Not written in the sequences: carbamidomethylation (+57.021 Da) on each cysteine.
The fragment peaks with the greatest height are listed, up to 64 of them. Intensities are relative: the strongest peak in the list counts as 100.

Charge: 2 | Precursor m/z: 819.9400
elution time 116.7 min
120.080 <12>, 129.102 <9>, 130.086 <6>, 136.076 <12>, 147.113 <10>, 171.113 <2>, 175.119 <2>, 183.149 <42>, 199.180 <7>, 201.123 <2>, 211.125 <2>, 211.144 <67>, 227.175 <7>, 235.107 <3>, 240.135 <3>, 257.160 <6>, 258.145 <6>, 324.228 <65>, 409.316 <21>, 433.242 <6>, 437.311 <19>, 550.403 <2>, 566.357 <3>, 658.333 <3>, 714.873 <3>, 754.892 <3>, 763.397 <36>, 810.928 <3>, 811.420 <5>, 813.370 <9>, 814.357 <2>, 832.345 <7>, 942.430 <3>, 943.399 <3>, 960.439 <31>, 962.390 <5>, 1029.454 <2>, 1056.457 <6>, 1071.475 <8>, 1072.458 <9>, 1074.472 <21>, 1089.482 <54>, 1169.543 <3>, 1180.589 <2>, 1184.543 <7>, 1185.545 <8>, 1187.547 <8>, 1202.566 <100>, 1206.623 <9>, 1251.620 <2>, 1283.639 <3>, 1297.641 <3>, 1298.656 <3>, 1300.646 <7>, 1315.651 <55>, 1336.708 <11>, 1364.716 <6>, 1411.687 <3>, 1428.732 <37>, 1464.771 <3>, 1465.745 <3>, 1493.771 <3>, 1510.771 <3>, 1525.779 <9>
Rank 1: LPLIIEFTQESAQK with a sodium ion in place of a proton (+21.982 Da) (unlocalised)
Est. probability: 0.90
Source protein: Protein disulfide-isomerase (MEDL_49254, A0A8S3TYR7) | Location: 230-243 | Species: Mytilus edulis | Observed mass: 1637.865 Da
Fragment assignments:
120.080 → Imm-F
129.102 → y1-H2O
130.086 → y1-NH3
147.113 → y1
183.149 → a2
199.180 → int. LI-CO
211.144 → b2
227.175 → int. LI
257.160 → y2-H2O
258.145 → y2-NH3
324.228 → b3
409.316 → a4
433.242 → y4
437.311 → b4
566.357 → int. PLIIE
658.333 → y11^2
714.873 → y12^2
763.397 → y13^2
810.928 → prec-H2O^2
811.420 → prec-NH3^2
813.370 → y7
942.430 → y8-H2O
960.439 → y8
1071.475 → y9-H2O
1072.458 → y9-NH3
1089.482 → y9
1185.545 → y10-NH3
1202.566 → y10
1297.641 → y11-H2O
1298.656 → y11-H2O iso1
1315.651 → y11
1336.708 → a12
1364.716 → b12
1428.732 → y12
1525.779 → y13

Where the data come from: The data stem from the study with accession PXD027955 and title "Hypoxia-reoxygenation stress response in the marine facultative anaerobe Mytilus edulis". The origin of the sample is Mytilus edulis. Sample details: material: digestive gland mitochondria; extract: phosphoprotein enrichment; treatment: hypoxia-reoxygenation (10 min anoxia, 15 min reoxygenation). Proteins were digested with trypsin. Tandem mass spectra were obtained on Q Exactive.